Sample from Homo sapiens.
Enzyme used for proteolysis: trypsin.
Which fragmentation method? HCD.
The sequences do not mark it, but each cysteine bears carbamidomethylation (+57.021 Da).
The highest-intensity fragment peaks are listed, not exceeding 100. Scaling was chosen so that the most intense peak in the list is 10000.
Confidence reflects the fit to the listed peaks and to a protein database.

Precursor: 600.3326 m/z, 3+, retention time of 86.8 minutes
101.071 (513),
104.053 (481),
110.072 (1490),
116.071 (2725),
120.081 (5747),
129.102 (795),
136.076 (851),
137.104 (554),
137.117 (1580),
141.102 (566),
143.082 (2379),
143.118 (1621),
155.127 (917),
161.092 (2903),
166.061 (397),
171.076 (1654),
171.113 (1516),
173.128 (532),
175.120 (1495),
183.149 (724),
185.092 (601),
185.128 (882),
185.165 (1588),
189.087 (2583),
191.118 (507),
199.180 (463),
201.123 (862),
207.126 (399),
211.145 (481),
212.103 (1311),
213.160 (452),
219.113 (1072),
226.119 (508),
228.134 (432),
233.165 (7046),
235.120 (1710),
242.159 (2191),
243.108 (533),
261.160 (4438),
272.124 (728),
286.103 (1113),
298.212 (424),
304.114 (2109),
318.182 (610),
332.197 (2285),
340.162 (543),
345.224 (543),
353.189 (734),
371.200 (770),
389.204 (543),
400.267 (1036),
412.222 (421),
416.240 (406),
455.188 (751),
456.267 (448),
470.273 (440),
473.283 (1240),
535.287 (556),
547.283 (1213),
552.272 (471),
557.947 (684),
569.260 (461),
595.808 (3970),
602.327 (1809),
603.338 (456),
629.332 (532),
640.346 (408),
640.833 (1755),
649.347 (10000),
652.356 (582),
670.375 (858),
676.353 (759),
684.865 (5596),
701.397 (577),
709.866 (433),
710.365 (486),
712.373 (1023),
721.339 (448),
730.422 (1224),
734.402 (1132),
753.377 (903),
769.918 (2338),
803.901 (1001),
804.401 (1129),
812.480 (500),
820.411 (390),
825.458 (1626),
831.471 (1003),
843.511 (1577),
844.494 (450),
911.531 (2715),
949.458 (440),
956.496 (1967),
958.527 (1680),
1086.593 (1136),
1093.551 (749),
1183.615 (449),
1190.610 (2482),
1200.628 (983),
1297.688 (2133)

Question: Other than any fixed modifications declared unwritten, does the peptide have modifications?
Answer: Yes, it carries deamidation on N9.

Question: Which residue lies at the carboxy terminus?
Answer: Arginine (R).

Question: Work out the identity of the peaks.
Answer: 175.12 y1, 345.22 y3, 473.28 y4, 602.33 y5, 730.42 y6, 843.51 y7, 958.53 y8, 1086.59 y9, 1200.63 y10, 1297.69 y11, 649.35 y11^2, 684.87 y12^2, 734.40 y13^2, 769.92 y14^2, 261.16 b2, 332.20 b3, 535.29 y9-NH3^2, 1183.62 y10-NH3, 640.35 y11-H2O^2, 640.83 y11-NH3^2, 676.35 y12-NH3^2, 233.17 a2, 143.12 internal AV-CO, 171.11 internal AV, 191.12 internal FA-CO, 212.10 internal PN, 219.11 internal FA, 243.11 internal NQ, 318.18 internal FAV, 340.16 internal PNQ, 455.19 internal PNQN[Deamidated], 101.07 Q immonium, 120.08 F immonium

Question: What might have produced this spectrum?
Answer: LFAVAPNQN[Deamidated]LKEQGLR
Match probability: 0.95

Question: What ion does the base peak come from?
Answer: Peak m/z 649.347 -> y11^2: the last 11 residues (PNQNLKEQGLR), charge 2+.